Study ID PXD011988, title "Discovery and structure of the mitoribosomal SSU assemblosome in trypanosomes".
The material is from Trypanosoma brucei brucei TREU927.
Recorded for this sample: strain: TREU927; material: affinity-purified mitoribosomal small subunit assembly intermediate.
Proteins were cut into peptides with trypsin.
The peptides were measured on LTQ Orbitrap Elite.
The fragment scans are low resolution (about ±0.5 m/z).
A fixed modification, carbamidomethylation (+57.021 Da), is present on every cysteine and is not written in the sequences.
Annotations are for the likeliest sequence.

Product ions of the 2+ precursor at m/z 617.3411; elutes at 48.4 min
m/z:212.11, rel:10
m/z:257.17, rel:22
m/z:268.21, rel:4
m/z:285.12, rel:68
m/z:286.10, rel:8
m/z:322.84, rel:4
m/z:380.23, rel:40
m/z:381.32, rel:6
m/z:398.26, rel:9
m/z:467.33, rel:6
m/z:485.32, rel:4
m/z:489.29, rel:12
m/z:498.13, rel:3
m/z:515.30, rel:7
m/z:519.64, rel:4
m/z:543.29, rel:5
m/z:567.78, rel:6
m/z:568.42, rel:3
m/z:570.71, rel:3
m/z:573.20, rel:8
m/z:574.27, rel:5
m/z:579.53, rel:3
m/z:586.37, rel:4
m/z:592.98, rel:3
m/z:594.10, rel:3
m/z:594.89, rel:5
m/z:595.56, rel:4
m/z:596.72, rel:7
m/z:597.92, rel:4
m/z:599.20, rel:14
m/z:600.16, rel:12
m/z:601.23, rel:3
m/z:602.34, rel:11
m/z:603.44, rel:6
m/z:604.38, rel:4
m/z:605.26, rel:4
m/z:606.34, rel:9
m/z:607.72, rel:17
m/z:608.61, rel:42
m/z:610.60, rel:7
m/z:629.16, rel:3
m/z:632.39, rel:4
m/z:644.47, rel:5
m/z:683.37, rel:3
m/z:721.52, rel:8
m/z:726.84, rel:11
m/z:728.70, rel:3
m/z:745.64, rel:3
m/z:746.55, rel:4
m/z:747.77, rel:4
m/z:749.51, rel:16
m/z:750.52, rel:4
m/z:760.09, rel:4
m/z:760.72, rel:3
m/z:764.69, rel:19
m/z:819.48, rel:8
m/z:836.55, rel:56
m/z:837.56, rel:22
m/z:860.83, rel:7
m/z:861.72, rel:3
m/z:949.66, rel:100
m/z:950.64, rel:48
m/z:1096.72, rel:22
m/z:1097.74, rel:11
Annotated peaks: 489.29 (y4+), 602.34 (y5+ +L), 749.51 (y6+ +F), 836.55 (y7+ +S), 949.66 (y8+ +L), 1096.72 (y9+ +F), 285.12 (b2+ +HF), 398.26 (b3+ +L), 485.32 (b4+ +S), 632.39 (b5+ +F), 819.48 (y7-NH3+), 380.23 (b3-H2O+), 467.33 (b4-H2O+), 257.17 (a2+), 608.61 (precursor-H2O++), 381.32 (b3-H2O+ isotope), 750.52 (y6+ isotope), 837.56 (y7+ isotope), 950.64 (y8+ isotope), 1097.74 (y9+ isotope)
Shortlist:
* HFLSFLSNIR (prob. 0.99)
Chemical formula: C58H88N16O14; Mass error: +0.9 ppm; Share of listed intensity explained: 66%; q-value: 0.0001; From protein: Uncharacterized protein (Tb11.02.3180, Q385L8); Precursor neutral mass: 1232.668 Da